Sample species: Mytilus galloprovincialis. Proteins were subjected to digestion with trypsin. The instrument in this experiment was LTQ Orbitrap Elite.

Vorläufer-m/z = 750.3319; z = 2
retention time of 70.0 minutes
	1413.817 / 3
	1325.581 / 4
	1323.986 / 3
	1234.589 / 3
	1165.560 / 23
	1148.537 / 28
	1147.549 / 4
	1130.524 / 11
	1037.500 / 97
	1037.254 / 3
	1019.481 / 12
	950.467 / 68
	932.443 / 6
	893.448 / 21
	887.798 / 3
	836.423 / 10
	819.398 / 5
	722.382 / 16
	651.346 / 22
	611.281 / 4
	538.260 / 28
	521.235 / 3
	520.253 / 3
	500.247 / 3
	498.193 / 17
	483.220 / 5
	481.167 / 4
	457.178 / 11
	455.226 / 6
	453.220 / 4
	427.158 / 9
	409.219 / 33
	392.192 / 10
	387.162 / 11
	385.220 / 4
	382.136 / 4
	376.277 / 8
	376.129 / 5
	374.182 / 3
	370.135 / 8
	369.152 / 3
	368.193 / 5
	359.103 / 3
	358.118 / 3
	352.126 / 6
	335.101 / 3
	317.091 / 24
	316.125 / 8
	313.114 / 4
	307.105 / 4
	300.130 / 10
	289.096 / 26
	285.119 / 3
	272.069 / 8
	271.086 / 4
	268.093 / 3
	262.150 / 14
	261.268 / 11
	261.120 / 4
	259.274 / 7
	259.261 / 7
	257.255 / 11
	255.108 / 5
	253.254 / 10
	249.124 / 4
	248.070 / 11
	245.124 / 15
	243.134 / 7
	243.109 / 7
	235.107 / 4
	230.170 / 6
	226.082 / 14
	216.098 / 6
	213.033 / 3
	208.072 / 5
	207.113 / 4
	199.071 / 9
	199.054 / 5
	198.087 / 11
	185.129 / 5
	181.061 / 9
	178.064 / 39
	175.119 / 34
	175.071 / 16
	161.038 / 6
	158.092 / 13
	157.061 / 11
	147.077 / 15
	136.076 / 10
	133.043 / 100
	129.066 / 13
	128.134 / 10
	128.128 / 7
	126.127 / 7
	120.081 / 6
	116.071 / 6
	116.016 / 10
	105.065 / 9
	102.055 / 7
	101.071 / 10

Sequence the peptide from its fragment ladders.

Charge 2+ and m/z 750.3319 put the neutral mass of the precursor at 1498.649 Da.

y ladder, starting at 19.018 for water plus a proton, read from the C-terminus:
y1 175.119: +156.101 = R
y2 262.150: +87.031 = S
y3 409.219: +147.069 = F
y4 538.260: +129.041 = E
y5 651.346: +113.086 = L/I
y6 722.382: +71.036 = A
y7 836.423: +114.041 = N
y8 893.448: +57.025 = G
y9 950.467: +57.019 = G
y10 1037.500: +87.033 = S
y11 1165.560: +128.060 = Q
y12 1325.581: +160.021 = C(+57.02)
From: last y ion; to: whole peptide (MH+); difference: 174.08 = perhaps S + S

Here is the b series, read from the N-terminus and starting from a proton (1.007):
b2 175.071: +174.064 = perhaps S + S
b3 335.101: +160.030 = C(+57.02)

That gives [174.064]C[+57.0215]QSGGNALEFSR; these steps do not settle the rest. Any L could be I.

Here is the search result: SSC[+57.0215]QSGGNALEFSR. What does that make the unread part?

SS weighs 174.064, for the gap of 174.064.
Peptide mass: 1498.647 Da (calculated).

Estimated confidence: 0.99
What each peak is:
101.071 Imm-Q
102.055 Imm-E
120.081 Imm-F
133.043 Imm-C(cam)
147.077 a2
157.061 b2-H2O
158.092 y1-NH3
175.071 b2
175.119 y1
185.129 int AL
198.087 int QS-H2O
207.113 int FS-CO
216.098 int QS
235.107 int FS
243.109 int GNA
243.134 int LE
245.124 y2-NH3
248.070 int SC[+57.0215]
262.150 y2
289.096 int C[+57.0215]Q
300.130 int GGNA
307.105 a3
316.125 int SGGN
317.091 b3-H2O
335.101 b3
358.118 int SC[+57.0215]Q-H2O
376.129 int SC[+57.0215]Q
392.192 y3-NH3
409.219 y3
520.253 y4-H2O
521.235 y4-NH3
538.260 y4
651.346 y5
722.382 y6
819.398 y7-NH3
836.423 y7
893.448 y8
950.467 y9
1019.481 y10-H2O
1037.500 y10
1147.549 y11-H2O
1148.537 y11-NH3
1165.560 y11
1325.581 y12